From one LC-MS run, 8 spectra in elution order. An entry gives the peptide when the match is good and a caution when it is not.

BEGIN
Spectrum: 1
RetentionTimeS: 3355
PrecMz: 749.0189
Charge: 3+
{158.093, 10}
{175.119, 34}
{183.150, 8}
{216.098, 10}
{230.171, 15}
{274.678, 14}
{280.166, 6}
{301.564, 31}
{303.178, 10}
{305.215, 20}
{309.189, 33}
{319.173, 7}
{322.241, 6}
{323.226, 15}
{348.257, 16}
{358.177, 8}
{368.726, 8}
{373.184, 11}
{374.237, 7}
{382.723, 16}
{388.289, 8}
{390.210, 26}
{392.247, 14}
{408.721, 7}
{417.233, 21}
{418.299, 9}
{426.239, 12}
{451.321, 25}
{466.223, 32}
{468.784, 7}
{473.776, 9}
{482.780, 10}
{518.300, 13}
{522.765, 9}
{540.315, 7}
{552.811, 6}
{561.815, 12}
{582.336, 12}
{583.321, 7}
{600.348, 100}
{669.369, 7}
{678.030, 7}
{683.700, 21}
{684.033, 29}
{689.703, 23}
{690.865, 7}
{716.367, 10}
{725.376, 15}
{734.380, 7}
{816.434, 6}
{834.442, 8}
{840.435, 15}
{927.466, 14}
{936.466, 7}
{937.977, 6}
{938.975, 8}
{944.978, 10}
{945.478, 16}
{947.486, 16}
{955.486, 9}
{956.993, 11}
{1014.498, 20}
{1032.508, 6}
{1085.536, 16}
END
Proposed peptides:
  [TMTpro]-SRS[Phospho]FSLASSGNS[Phospho]PISQR	95%
  [TMTpro]-S[Phospho]RSFSLASSGNS[Phospho]PISQR	5%
Too few site-determining ions to place the modification firmly.
Mods: a TMTpro tag on the N-terminus, phosphorylation on S3 and phosphorylation on S12
Calculated monoisotopic mass: 2244.0262 Da
Matched intensity: 53%
Protein match: Oxysterol-binding protein-related protein 11 (Osbpl11, Q8CI95)
Measured neutral mass: 2244.035 Da
Residues whose order the peaks leave open: F4-S12, P13-I14
Peak assignments for the leading candidate: [(175.12, "y1 +R"), (303.18, "y2 +Q"), (390.21, "y3 +S"), (600.35, "y5 +PI"), (392.25, "b1 +[TMTpro]-S"), (274.68, "b2²⁺ +R"), (358.18, "b3²⁺ +S[Phospho]"), (158.09, "y1-NH3"), (373.18, "y3-NH3"), (582.34, "y5-H2O"), (583.32, "y5-NH3"), (669.37, "y6-H3PO4"), (840.44, "y8-H3PO4"), (927.47, "y9-H3PO4"), (1014.50, "y10-H3PO4"), (1085.54, "y11-H3PO4"), (309.19, "b3-H3PO4²⁺"), (382.72, "b4-H3PO4²⁺"), (426.24, "b5-H3PO4²⁺"), (466.22, "b5-H2O²⁺"), (482.78, "b6-H3PO4²⁺"), (522.77, "b6-H2O²⁺"), (518.30, "b7-H3PO4²⁺"), (561.82, "b8-H3PO4²⁺"), (690.87, "b11-H3PO4²⁺"), (216.10, "int. SQ"), (305.22, "intact tag")]

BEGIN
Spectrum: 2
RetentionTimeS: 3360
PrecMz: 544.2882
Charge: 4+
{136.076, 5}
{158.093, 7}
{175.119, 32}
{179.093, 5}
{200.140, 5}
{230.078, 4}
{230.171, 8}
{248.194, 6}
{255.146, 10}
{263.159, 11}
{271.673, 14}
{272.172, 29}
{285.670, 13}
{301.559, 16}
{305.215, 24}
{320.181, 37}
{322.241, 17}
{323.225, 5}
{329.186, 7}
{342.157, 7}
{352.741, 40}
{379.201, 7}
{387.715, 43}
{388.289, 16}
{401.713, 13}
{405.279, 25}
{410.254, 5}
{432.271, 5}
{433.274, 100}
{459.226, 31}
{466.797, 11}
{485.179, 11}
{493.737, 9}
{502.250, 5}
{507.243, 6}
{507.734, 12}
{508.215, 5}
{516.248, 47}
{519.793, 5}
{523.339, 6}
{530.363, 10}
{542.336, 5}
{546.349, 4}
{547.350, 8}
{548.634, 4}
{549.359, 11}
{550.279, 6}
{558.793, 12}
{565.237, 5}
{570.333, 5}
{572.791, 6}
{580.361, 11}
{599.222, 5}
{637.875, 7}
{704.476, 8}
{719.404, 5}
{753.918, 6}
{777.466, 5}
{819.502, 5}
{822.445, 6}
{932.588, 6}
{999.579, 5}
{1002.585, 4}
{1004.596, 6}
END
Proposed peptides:
  [TMTpro]-QHS[Phospho]YDNILDK[TMTpro]PR	99%
Mods: a TMTpro tag on the N-terminus, phosphorylation on S3 and a TMTpro tag on K10
Calculated monoisotopic mass: 2173.1178 Da
Matched intensity: 65%
Protein match: Glutamate receptor ionotropic, NMDA 2A (Grin2a, P35436)
Measured neutral mass: 2173.124 Da
Residues whose order the peaks leave open: none
Peak assignments: [(175.12, "y1 +R"), (272.17, "y2 +P"), (704.48, "y3 +K[TMTpro]"), (352.74, "y3²⁺"), (819.50, "y4 +D"), (410.25, "y4²⁺"), (932.59, "y5 +L"), (466.80, "y5²⁺"), (523.34, "y6²⁺ +I"), (580.36, "y7²⁺ +N"), (637.88, "y8²⁺ +D"), (719.40, "y9²⁺ +Y"), (433.27, "b1 +[TMTpro]-Q"), (570.33, "b2 +H"), (285.67, "b2²⁺"), (508.22, "b5²⁺ +S[Phospho]YD"), (565.24, "b6²⁺ +N"), (158.09, "y1-NH3"), (255.15, "y2-NH3"), (753.92, "y10-H3PO4²⁺"), (822.45, "y11-H3PO4²⁺"), (320.18, "b3-H3PO4²⁺"), (401.71, "b4-H3PO4²⁺"), (459.23, "b5-H3PO4²⁺"), (516.25, "b6-H3PO4²⁺"), (572.79, "b7-H3PO4²⁺"), (405.28, "a1"), (542.34, "a2"), (519.79, "precursor-H3PO4⁴⁺"), (230.08, "int. DN"), (530.36, "int. K[TMTpro]P"), (136.08, "imm(Y)"), (305.22, "intact tag")]

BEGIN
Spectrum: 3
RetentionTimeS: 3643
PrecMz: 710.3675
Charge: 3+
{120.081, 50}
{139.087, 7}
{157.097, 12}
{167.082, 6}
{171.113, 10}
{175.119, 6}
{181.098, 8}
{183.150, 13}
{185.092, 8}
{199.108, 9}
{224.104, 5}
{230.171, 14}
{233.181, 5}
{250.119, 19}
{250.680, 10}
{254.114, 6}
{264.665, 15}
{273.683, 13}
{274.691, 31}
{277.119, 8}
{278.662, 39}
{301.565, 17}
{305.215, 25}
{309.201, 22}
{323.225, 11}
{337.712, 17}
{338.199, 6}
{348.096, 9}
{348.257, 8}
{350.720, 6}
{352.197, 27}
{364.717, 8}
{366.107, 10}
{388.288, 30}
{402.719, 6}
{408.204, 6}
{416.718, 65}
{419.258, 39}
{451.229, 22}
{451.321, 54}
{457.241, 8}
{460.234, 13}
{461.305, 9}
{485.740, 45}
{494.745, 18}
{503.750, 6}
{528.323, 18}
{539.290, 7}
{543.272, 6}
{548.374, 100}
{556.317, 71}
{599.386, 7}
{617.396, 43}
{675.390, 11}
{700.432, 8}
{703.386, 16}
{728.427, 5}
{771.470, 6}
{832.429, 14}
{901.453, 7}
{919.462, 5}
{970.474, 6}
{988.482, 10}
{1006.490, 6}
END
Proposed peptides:
  [TMTpro]-NHFESSPLPTS[Phospho]PK[TMTpro]	98%
Mods: a TMTpro tag on the N-terminus, phosphorylation on S11 and a TMTpro tag on K13
Calculated monoisotopic mass: 2128.0851 Da
Matched intensity: 73%
Protein match: Potassium voltage-gated channel subfamily B member 1 (Kcnb1, Q03717)
Measured neutral mass: 2128.081 Da
Residues whose order the peaks leave open: P7-L8, P9-S11
Peak assignments: [(451.32, "y1 +K[TMTpro]"), (548.37, "y2 +P"), (274.69, "y2²⁺"), (457.24, "y5²⁺ +PTS[Phospho]"), (419.26, "b1 +[TMTpro]-N"), (556.32, "b2 +H"), (278.66, "b2²⁺"), (703.39, "b3 +F"), (352.20, "b3²⁺"), (832.43, "b4 +E"), (416.72, "b4²⁺"), (919.46, "b5 +S"), (460.23, "b5²⁺"), (1006.49, "b6 +S"), (503.75, "b6²⁺"), (617.40, "y3-H3PO4"), (309.20, "y3-H3PO4²⁺"), (539.29, "b2-NH3"), (408.20, "b4-NH3²⁺"), (901.45, "b5-H2O"), (451.23, "b5-H2O²⁺"), (988.48, "b6-H2O"), (494.75, "b6-H2O²⁺"), (543.27, "b7-H2O²⁺"), (528.32, "a2"), (675.39, "a3"), (157.10, "int. SP-CO"), (167.08, "int. SP-H2O"), (171.11, "int. PT-CO"), (181.10, "int. PT-H2O"), (185.09, "int. SP"), (199.11, "int. PT"), (277.12, "int. FE"), (348.10, "int. PTS[Phospho]-H2O"), (366.11, "int. PTS[Phospho]"), (120.08, "imm(F)"), (305.22, "intact tag")]

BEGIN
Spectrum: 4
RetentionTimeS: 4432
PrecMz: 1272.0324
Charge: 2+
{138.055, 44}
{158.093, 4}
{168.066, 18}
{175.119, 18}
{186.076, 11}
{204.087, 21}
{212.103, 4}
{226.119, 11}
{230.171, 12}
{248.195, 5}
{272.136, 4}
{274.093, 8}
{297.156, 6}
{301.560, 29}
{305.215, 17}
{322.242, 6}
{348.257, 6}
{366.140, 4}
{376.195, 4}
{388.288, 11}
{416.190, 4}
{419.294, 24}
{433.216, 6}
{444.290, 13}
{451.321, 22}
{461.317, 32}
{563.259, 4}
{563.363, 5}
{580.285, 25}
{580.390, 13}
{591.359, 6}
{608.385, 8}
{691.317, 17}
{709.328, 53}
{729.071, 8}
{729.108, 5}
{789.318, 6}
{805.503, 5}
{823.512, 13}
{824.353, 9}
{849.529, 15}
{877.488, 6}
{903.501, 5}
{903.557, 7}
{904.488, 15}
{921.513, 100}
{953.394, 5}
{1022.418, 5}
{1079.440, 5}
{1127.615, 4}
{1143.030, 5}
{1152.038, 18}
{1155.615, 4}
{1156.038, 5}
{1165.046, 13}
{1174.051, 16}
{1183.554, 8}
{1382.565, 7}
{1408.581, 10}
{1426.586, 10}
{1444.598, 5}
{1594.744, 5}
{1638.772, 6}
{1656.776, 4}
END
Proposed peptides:
  [TMTpro]-RFPTDYAS[Phospho]TS[Phospho]EDEFGSNR	50%
  [TMTpro]-RFPTDYAST[Phospho]S[Phospho]EDEFGSNR	40%
  [TMTpro]-RFPTDYAS[Phospho]T[Phospho]SEDEFGSNR	5%
Too few site-determining ions to place the modification firmly.
Protein match: Centrosomal protein of 170 kDa (Cep170, Q6A065)
Measured neutral mass: 2542.050 Da
Peak assignments for the leading candidate: [(175.12, "y1 +R"), (376.20, "y3 +SN"), (433.22, "y4 +G"), (580.29, "y5 +F"), (709.33, "y6 +E"), (824.35, "y7 +D"), (953.39, "y8 +E"), (461.32, "b1 +[TMTpro]-R"), (608.39, "b2 +F"), (921.51, "b5 +PTD"), (1155.62, "b7 +YA"), (158.09, "y1-NH3"), (272.14, "y2-NH3"), (416.19, "y4-NH3"), (563.26, "y5-NH3"), (691.32, "y6-H2O"), (1022.42, "y9-H3PO4"), (591.36, "b2-NH3"), (903.50, "b5-H2O"), (904.49, "b5-NH3"), (580.39, "a2"), (1127.62, "a7"), (305.22, "intact tag")]

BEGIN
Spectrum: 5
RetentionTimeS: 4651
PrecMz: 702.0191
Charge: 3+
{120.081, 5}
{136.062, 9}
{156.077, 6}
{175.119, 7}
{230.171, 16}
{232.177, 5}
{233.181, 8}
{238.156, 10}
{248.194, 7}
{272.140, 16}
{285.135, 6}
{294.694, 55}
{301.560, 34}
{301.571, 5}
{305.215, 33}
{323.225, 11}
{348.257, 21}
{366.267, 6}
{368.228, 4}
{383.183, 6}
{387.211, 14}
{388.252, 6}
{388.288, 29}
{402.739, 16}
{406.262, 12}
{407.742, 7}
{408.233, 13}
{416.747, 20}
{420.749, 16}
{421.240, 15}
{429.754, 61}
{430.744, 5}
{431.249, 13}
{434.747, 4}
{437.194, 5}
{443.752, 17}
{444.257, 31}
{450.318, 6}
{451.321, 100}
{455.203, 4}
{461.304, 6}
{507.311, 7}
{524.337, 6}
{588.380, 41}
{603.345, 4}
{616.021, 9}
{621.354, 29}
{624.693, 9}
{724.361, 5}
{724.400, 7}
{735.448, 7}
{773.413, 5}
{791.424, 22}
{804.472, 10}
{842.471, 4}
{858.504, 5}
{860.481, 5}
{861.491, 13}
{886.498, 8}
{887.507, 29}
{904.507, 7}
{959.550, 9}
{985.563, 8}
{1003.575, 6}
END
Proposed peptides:
  [TMTpro]-TTNTS[Phospho]LVTS[Phospho]FHK[TMTpro]	70%
  [TMTpro]-TTNT[Phospho]SLVTS[Phospho]FHK[TMTpro]	20%
  [TMTpro]-TTNTSLVT[Phospho]S[Phospho]FHK[TMTpro]	5%
Too few site-determining ions to place the modification firmly.
Protein match: RB1-inducible coiled-coil protein 1 (Rb1cc1, Q9ESK9)
Measured neutral mass: 2103.035 Da
Peak assignments for the leading candidate: [(451.32, "y1 +K[TMTpro]"), (588.38, "y2 +H"), (294.69, "y2²⁺"), (735.45, "y3 +F"), (368.23, "y3²⁺"), (406.26, "b1 +[TMTpro]-T"), (507.31, "b2 +T"), (621.35, "b3 +N"), (804.47, "y4-H3PO4"), (402.74, "y4-H3PO4²⁺"), (603.35, "b3-H2O"), (791.42, "b5-H3PO4"), (904.51, "b6-H3PO4"), (1003.58, "b7-H3PO4"), (120.08, "imm(F)"), (305.22, "intact tag")]

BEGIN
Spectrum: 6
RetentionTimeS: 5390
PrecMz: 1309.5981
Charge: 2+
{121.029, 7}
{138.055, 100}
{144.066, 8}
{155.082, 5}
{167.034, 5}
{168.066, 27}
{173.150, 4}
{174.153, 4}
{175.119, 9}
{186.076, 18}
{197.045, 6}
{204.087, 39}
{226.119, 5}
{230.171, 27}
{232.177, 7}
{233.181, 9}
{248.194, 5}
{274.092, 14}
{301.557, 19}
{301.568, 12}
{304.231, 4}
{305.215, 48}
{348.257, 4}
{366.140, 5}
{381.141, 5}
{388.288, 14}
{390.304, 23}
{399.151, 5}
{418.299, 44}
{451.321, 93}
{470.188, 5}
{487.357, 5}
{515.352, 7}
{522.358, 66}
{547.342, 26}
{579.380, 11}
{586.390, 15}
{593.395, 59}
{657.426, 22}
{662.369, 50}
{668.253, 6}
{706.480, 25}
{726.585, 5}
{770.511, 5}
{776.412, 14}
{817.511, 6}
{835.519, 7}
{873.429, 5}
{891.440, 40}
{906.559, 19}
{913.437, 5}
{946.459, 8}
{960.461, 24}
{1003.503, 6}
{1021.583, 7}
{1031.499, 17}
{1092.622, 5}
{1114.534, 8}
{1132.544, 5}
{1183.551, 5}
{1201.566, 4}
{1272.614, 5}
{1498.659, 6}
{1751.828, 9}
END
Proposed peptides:
  [TMTpro]-LEDNDS[Phospho]ATS[Phospho]EADAEIAAK[TMTpro]	75%
  [TMTpro]-LEDNDSAT[Phospho]S[Phospho]EADAEIAAK[TMTpro]	15%
  [TMTpro]-LEDNDS[Phospho]AT[Phospho]SEADAEIAAK[TMTpro]	5%
Too few site-determining ions to place the modification firmly.
Protein match: Centrosomal protein of 41 kDa (Cep41, Q99NF3)
Measured neutral mass: 2617.182 Da
Peak assignments for the leading candidate: [(451.32, "y1 +K[TMTpro]"), (522.36, "y2 +A"), (593.40, "y3 +A"), (706.48, "y4 +I"), (835.52, "y5 +E"), (906.56, "y6 +A"), (1021.58, "y7 +D"), (1092.62, "y8 +A"), (418.30, "b1 +[TMTpro]-L"), (547.34, "b2 +E"), (662.37, "b3 +D"), (776.41, "b4 +N"), (891.44, "b5 +D"), (817.51, "y5-H2O"), (873.43, "b5-H2O"), (960.46, "b6-H3PO4"), (1031.50, "b7-H3PO4"), (1132.54, "b8-H3PO4"), (390.30, "a1"), (305.22, "intact tag")]

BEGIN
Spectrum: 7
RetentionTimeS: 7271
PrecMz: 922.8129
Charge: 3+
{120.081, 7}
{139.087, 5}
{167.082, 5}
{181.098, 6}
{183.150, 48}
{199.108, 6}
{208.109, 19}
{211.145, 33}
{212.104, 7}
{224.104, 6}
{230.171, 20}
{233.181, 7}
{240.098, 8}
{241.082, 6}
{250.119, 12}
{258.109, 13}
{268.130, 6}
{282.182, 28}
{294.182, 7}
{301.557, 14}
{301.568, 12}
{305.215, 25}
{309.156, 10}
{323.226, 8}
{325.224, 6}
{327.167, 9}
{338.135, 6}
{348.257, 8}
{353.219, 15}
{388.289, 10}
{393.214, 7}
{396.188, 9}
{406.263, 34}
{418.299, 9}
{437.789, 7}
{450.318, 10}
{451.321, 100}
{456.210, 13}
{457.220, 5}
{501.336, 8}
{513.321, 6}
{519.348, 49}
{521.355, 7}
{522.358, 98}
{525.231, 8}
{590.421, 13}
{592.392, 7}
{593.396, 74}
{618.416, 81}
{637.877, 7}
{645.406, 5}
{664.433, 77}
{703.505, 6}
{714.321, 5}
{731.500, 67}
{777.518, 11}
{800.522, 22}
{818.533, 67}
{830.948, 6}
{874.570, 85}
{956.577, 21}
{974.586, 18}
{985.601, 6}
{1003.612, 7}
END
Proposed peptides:
  [TMTpro]-TLVLSSS[Phospho]PTS[Phospho]PTQEPLAAAK[TMTpro]	70%
  [TMTpro]-TLVLSS[Phospho]SPTS[Phospho]PTQEPLAAAK[TMTpro]	10%
  [TMTpro]-TLVLSSS[Phospho]PT[Phospho]SPTQEPLAAAK[TMTpro]	5%
  [TMTpro]-TLVLSSS[Phospho]PTSPT[Phospho]QEPLAAAK[TMTpro]	5%
Too few site-determining ions to place the modification firmly.
Protein match: Rab-3A-interacting protein (Rab3ip, Q68EF0)
Measured neutral mass: 2765.417 Da
Peak assignments for the leading candidate: [(451.32, "y1 +K[TMTpro]"), (522.36, "y2 +A"), (593.40, "y3 +A"), (664.43, "y4 +A"), (777.52, "y5 +L"), (874.57, "y6 +P"), (437.79, "y6²⁺"), (1003.61, "y7 +E"), (406.26, "b1 +[TMTpro]-T"), (519.35, "b2 +L"), (618.42, "b3 +V"), (731.50, "b4 +L"), (818.53, "b5 +S"), (985.60, "y7-H2O"), (501.34, "b2-H2O"), (800.52, "b5-H2O"), (974.59, "b7-H3PO4"), (590.42, "a3"), (703.51, "a4"), (181.10, "int. PT-H2O"), (183.15, "int. PL-CO"), (199.11, "int. PT"), (211.15, "int. PL"), (240.10, "int. QE-H2O"), (258.11, "int. QE"), (282.18, "int. PLA"), (309.16, "int. PTQ-H2O"), (327.17, "int. PTQ"), (353.22, "int. PLAA"), (456.21, "int. PTQE"), (305.22, "intact tag")]

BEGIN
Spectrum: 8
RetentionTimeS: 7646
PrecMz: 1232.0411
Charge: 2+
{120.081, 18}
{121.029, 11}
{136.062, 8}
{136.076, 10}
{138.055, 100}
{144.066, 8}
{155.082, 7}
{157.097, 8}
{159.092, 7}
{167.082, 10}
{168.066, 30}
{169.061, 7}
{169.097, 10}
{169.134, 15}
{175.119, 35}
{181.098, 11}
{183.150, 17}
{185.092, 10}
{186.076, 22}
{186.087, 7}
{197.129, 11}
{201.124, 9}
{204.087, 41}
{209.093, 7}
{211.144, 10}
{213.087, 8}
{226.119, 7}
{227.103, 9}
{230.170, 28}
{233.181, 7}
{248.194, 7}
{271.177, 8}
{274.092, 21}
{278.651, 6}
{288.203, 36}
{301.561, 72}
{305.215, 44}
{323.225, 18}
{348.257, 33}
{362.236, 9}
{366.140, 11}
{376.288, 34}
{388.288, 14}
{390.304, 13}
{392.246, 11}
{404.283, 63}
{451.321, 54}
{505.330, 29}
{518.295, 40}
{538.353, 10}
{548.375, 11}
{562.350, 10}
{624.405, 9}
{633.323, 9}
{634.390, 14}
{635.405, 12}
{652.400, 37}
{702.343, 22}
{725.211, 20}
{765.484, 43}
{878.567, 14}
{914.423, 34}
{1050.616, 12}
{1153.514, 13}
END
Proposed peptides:
  [TMTpro]-VTFLIGDSM[Oxidation]S[Phospho]PDS[Phospho]DTELR	55%
  [TMTpro]-VTFLIGDS[Phospho]M[Oxidation]SPDS[Phospho]DTELR	40%
Too few site-determining ions to place the modification firmly.
Protein match: Folliculin-interacting protein 1 (Fnip1, Q68FD7)
Measured neutral mass: 2462.068 Da
Peak assignments for the leading candidate: [(175.12, "y1 +R"), (288.20, "y2 +L"), (518.30, "y4 +TE"), (633.32, "y5 +D"), (404.28, "b1 +[TMTpro]-V"), (505.33, "b2 +T"), (652.40, "b3 +F"), (765.48, "b4 +L"), (878.57, "b5 +I"), (1050.62, "b7 +GD"), (271.18, "y2-NH3"), (702.34, "y6-H3PO4"), (914.42, "y8-H3PO4"), (634.39, "b3-H2O"), (376.29, "a1"), (624.41, "a3"), (120.08, "imm(F)"), (305.22, "intact tag")]

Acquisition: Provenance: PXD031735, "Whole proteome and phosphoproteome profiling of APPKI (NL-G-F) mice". Sampled organism(s): Mus musculus. Brains lysed, digested, labeled with 16 TMT tags and pooled; basic pH RP fractionation, 95% phosphopeptide enrichment and 5% whole proteome; nano-LC 2.5 h (proteome) or 4 h (phospho) gradient on Q Exactive HF. Digestion was done with trypsin. Which instrument and fragmentation? Q Exactive HF and HCD.